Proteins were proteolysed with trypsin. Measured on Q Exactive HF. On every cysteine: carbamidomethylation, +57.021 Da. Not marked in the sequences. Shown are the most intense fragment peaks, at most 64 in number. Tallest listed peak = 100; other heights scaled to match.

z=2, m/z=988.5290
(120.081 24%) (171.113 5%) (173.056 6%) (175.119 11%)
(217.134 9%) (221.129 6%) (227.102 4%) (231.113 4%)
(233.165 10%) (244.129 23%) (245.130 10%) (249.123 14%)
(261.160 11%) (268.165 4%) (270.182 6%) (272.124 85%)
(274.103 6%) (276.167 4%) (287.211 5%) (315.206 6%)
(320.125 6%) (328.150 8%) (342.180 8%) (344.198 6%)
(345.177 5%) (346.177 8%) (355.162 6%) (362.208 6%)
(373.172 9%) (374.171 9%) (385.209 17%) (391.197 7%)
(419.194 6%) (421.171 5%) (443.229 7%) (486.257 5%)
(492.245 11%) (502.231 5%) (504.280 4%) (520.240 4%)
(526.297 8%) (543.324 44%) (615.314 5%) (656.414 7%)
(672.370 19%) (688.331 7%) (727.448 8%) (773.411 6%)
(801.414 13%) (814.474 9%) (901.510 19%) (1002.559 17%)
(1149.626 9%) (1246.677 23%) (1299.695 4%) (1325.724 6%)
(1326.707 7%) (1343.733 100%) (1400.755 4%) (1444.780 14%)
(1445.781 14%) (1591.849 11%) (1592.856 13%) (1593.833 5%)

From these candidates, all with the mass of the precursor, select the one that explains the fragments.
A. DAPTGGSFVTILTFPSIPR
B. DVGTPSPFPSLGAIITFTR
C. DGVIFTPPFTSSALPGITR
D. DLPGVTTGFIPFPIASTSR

C - DGVIFTPPFTSSALPGITR. Matched b and y ion counts: 1 for A, 4 for B, 17 for C and 2 for D.

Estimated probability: 0.99
Matched peaks: imm F at 120.081 | internal GI at 171.113 | b(2) at 173.056 | y(1) at 175.119 | internal PF-CO at 217.134 | internal FT-CO at 221.129 | internal FT-H2O at 231.113 | internal IF-CO at 233.165 | a(3) at 244.129 | internal PF at 245.130 | internal FT at 249.123 | internal IF at 261.160 | internal LPG at 268.165 | internal GVI at 270.182 | b(3) at 272.124 | y(2) at 276.167 | internal PPF at 342.180 | internal IFT-H2O at 344.198 | internal FTP at 346.177 | internal IFT at 362.208 | b(4) at 385.209 | internal FTPP at 443.229 | internal PFTSS at 520.240 | y(5)-NH3 at 526.297 | y(5) at 543.324 | b(6)-H2O at 615.314 | y(6) at 656.414 | y(13)^2+ at 672.370 | y(7) at 727.448 | y(8) at 814.474 | y(9) at 901.510 | y(10) at 1002.559 | y(11) at 1149.626 | y(12) at 1246.677 | y(13)-H2O at 1325.724 | y(13)-NH3 at 1326.707 | y(13) at 1343.733 | y(14) at 1444.780 | y(14) M+1 at 1445.781 | y(15) at 1591.849 | y(15) M+1 at 1592.856